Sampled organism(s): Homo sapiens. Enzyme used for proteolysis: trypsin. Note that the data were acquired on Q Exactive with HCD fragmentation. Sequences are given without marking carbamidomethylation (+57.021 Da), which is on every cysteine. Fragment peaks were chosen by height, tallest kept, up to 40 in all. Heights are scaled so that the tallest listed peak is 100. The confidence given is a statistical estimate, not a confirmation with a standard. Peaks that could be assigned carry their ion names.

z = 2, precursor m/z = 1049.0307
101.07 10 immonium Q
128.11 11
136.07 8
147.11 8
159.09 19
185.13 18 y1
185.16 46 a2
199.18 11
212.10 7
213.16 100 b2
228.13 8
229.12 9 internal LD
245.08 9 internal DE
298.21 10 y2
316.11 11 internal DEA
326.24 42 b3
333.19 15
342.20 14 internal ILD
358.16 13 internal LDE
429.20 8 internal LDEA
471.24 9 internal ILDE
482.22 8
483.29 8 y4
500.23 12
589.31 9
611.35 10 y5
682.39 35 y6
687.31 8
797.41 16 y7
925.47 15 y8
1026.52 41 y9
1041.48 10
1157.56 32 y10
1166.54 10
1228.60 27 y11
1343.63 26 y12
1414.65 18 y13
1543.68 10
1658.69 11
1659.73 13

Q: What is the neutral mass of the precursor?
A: The m/z less the proton mass (1.00728), all multiplied by 2, is 2096.047 Da.

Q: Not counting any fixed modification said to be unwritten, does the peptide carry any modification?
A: Yes, list a heavy SILAC label on R19.

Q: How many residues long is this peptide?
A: Residue count: 19.

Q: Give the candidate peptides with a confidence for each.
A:
1. LVILDEADAMTQDAQNALR[Label:13C(6)15N(4)]	99%

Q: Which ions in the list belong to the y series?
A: y1, y2, y4, y5, y6, y7, y8, y9, y10, y11, y12 and y13.

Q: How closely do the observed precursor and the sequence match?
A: The theoretical m/z is 1049.0296, which gives an error of +1.0 ppm.

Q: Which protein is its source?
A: Replication factor C subunit 5 (RFC5, P40937), residues 121 to 139.

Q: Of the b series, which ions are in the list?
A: b2 and b3.